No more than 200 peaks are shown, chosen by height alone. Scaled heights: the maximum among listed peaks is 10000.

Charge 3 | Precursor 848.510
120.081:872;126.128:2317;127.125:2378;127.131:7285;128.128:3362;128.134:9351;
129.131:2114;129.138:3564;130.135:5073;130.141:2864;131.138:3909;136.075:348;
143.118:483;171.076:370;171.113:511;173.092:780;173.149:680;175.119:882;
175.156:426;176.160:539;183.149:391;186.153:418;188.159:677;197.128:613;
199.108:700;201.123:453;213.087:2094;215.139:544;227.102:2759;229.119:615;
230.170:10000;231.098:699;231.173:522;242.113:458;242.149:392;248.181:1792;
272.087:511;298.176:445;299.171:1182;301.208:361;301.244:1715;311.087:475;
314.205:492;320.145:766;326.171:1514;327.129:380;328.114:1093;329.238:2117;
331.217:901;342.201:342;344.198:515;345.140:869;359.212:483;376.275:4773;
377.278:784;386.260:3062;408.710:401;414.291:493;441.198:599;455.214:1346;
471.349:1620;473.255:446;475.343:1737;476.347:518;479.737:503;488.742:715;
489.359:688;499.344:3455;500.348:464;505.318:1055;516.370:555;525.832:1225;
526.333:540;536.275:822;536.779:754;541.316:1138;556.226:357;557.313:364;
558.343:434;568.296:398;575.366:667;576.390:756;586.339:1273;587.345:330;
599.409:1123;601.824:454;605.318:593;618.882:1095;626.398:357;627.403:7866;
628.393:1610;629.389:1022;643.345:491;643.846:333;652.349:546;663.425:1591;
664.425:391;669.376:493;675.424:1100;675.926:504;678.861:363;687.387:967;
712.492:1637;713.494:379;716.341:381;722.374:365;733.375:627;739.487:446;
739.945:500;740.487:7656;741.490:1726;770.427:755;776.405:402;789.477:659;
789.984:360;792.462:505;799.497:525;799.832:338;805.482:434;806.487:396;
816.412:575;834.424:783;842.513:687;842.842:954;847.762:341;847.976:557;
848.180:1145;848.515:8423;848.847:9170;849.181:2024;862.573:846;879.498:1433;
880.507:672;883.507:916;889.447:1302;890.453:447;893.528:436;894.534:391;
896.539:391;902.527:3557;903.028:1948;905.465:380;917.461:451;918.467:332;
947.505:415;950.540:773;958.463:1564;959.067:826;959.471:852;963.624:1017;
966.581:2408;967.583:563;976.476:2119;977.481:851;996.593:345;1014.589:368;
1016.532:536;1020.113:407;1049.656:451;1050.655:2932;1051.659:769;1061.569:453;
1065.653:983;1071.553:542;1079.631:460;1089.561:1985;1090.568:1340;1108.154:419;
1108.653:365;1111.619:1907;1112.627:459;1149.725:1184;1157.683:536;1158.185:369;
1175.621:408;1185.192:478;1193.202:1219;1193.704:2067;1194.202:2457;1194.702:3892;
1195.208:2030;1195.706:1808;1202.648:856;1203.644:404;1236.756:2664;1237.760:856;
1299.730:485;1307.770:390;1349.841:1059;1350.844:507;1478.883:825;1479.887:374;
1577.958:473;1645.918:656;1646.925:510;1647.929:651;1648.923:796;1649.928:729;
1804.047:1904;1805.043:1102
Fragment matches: 505.318 y2 +K[+229.1629]E, 862.573 y3 +K[+229.1629], 963.624 y4 +T, 1050.655 y5 +S, 525.832 y5^2, 1149.725 y6 +V, 575.366 y6^2, 1236.756 y7 +S, 618.882 y7^2, 1349.841 y8 +L, 675.424 y8^2, 1478.883 y9 +E, 739.945 y9^2, 1577.958 y10 +V, 789.477 y10^2, 1804.047 y12 +PE, 902.527 y12^2, 959.067 y13^2 +L, 1079.631 y15^2 +IQ, 1108.154 y16^2 +G, 329.238 b1 +[+229.1629]-V, 386.260 b2 +G, 499.344 b3 +I, 627.403 b4 +Q, 740.487 b5 +L, 966.581 b7 +PE, 1065.653 b8 +V, 1307.770 b10 +EL, 1020.113 b15^2, 893.528 y12-H2O^2, 1014.589 y14-NH3^2, 301.244 a1, 471.349 a3, 599.409 a4, 712.492 a5, 842.513 parent-H2O^3, 848.515 parent^3, 143.118 internal-GI-CO, 171.113 internal-GI, 199.108 internal-PE-CO, 201.123 internal-LS, 227.102 internal-PE, 229.119 internal-EV, 242.149 internal-IQ, 299.171 internal-GIQ, 326.171 internal-PEV, 342.201 internal-VEL, 455.214 internal-PEVE, 568.296 internal-PEVEL, 230.170 tag ion, 126.128 reporter, 127.125 reporter, 127.131 reporter, 128.128 reporter, 128.134 reporter, 129.131 reporter, 129.138 reporter, 130.135 reporter, 130.141 reporter, 131.138 reporter, 231.173 tag ion M+1, 500.348 b3 M+1, 526.333 y5^2 M+1, 675.926 y8^2 M+1, 713.494 a5 M+1, 741.490 b5 M+1, 789.984 y10^2 M+1, 842.842 parent-H2O^3 M+1, 848.847 parent^3 M+1, 849.181 parent^3 M+2, 903.028 y12^2 M+1, 967.583 b7 M+1, 1051.659 y5 M+1, 1108.653 y16^2 M+1, 1237.760 y7 M+1, 1350.844 y8 M+1, 1479.887 y9 M+1, 1805.043 y12 M+1
Suggested sequence: [+229.1629]-VGIQLPEVELSVSTK[+229.1629]K[+229.1629]E
Probability: 0.99
Close rivals: -
Mods: a TMT 6/10/11-plex tag on the N-terminus, a TMT 6/10/11-plex tag on K15 and a TMT 6/10/11-plex tag on K16
Elemental formula: C106[13C]12H202N23[15N]3O34
Calculated monoisotopic mass: 2542.5190 Da
Bond coverage: 14 of 16
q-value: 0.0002
Protein match: Neuroblast differentiation-associated protein AHNAK (AHNAK, Q09666)
Residues: 5874-5890

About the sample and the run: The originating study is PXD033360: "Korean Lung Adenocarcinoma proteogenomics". The sample under study is from Homo sapiens. Conditions of this sample: material: lung tissue; clinical group: never-smoker lung adenocarcinoma without EGFR or ALK alteration; extract: tryptic peptides, high-pH reversed-phase fraction, global proteome; fraction: 9. Enzyme used for proteolysis: trypsin. The measurements used Q Exactive as the mass spectrometer and HCD for fragmentation.